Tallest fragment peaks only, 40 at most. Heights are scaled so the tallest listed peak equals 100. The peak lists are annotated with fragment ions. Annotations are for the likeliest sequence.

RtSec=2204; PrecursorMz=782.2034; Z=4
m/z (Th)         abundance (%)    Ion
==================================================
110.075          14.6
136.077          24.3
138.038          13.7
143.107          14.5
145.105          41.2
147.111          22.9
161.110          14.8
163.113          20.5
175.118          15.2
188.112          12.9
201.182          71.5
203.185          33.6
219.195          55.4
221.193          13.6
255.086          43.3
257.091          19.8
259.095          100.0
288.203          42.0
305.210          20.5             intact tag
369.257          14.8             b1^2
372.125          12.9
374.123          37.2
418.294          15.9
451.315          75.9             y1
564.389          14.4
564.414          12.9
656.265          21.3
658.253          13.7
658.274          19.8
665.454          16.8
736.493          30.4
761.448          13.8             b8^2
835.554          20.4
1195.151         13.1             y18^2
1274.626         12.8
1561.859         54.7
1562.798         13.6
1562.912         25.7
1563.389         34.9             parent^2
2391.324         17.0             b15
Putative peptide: (itraq8)-K(itraq8)IESIVNEQIRDELDVNAK(itraq8)
Estimated confidence: 60%

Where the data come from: Source organism: Arachis hypogaea. Sample conditions: run type: fraction series; material: shell; extract: high-pH reversed-phase peptide fraction; itraq channels: mixed treatment conditions. Digestion was done with trypsin. Note that the instrument was TripleTOF 5600.